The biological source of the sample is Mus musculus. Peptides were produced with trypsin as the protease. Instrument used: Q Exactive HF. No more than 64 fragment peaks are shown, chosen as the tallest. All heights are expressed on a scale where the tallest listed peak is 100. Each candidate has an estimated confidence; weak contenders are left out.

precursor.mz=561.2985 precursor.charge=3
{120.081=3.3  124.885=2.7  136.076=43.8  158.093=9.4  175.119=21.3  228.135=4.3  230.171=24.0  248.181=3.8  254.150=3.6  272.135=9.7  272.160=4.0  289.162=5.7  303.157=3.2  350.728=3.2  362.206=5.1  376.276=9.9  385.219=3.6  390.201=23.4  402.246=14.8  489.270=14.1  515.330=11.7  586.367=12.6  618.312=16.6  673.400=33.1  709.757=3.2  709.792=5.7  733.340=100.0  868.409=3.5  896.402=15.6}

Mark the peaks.
  175.119 y1
  289.162 y2
  402.246 y3
  515.330 y4
  586.367 y5
  673.400 y6
  390.201 b1
  489.270 b2
  618.312 b3
  733.340 b4
  896.402 b5
  158.093 y1-NH3
  272.135 y2-NH3
  385.219 y3-NH3
  362.206 a1
  868.409 a5
  228.135 internal-LN
  254.150 internal-LSA-H2O
  272.160 internal-LSA
  136.076 imm Y
  230.171 whole tag

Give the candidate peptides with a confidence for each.
(tmt)-C(cam)VEDYLSAILNR 0.99